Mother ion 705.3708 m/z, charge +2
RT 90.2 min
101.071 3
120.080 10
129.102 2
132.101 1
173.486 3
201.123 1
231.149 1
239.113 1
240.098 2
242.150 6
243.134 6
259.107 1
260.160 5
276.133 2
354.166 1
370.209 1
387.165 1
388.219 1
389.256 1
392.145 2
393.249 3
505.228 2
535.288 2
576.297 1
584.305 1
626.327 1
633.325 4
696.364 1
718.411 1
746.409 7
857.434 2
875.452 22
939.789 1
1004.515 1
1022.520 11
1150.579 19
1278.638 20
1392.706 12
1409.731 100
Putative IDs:
1) KLFEDLEFQQL (confidence 0.99)
Chemical formula: C66H100N14O20; Mass error: +2.3 ppm; Matched intensity: 87%; Cleavages seen: 7 of 10
Ions assigned:
101.071 3 (Q immonium)
120.080 10 (F immonium)
129.102 2 (?)
132.101 1 (y1+)
173.486 3 (?)
201.123 1 (?)
231.149 1 (?)
239.113 1 (?)
240.098 2 (?)
242.150 6 (y2-H2O+)
243.134 6 (y2-NH3+)
259.107 1 (?)
260.160 5 (y2+)
276.133 2 (int. FQ)
354.166 1 (?)
370.209 1 (y3-H2O+)
387.165 1 (?)
388.219 1 (y3+)
389.256 1 (b3+)
392.145 2 (int. FED)
393.249 3 (?)
505.228 2 (int. LFED)
535.288 2 (y4+)
576.297 1 (?)
584.305 1 (?)
626.327 1 (?)
633.325 4 (b5+)
696.364 1 (prec-H2O++)
718.411 1 (a6+)
746.409 7 (b6+)
857.434 2 (b7-H2O+)
875.452 22 (b7+)
939.789 1 (?)
1004.515 1 (b8-H2O+)
1022.520 11 (b8+)
1150.579 19 (b9+)
1278.638 20 (b10+)
1392.706 12 (?)
1409.731 100 (prec+)

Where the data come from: Taxonomy: Homo sapiens. Experimental condition: run type: fraction series; strain: SK-N-MC expressing HLA-A*02:01; material: cells; health: Ewing sarcoma; treatment: untreated; extract: HLA class I peptides (bb7.2 immunoprecipitation); fraction: 4. Digestion: none; peptides measured without protease treatment. MS/MS acquired on Orbitrap Fusion.